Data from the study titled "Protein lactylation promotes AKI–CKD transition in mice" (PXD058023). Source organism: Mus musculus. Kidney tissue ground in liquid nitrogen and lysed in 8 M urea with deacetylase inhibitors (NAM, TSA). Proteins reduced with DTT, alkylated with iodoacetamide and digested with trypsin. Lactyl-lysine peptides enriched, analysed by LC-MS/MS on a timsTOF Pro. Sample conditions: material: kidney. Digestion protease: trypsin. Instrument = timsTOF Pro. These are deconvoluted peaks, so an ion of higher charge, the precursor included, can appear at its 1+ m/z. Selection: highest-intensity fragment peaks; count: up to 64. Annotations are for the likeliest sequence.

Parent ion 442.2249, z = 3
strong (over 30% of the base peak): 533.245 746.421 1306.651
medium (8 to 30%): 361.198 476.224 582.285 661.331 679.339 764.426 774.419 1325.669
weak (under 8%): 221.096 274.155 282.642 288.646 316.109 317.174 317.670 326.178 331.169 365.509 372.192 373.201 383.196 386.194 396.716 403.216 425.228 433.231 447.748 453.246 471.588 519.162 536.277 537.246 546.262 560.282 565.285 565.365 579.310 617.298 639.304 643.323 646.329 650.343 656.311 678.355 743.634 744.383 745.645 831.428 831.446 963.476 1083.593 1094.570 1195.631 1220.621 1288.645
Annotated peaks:
m/z 282.642: b4-H2O^2
m/z 331.169: b5-H2O^2
m/z 361.198: y2
m/z 372.192: y6^2
m/z 396.716: b6^2
m/z 425.228: b7^2
m/z 453.246: internal-THK[+86.0368]
m/z 476.224: y3
m/z 533.245: y4
m/z 582.285: b4
m/z 646.329: y5
m/z 661.331: b5-H2O
m/z 679.339: b5
m/z 774.419: b6-H2O
m/z 831.428: b7-H2O
m/z 1094.570: y8
Match: ETHK[+86.0368]PLGDWR [probable]
PTMs: hydroxyisobutyrylation on K4; Intensity explained: 56%; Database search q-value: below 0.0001; Protein: Delta-1-pyrroline-5-carboxylate dehydrogenase, mitochondrial (Aldh4a1, Q8CHT0); Position in protein: 548-557; Neutral mass: 1323.653 Da; Order taken from the database: E1-T2, H3-K4, W9-R10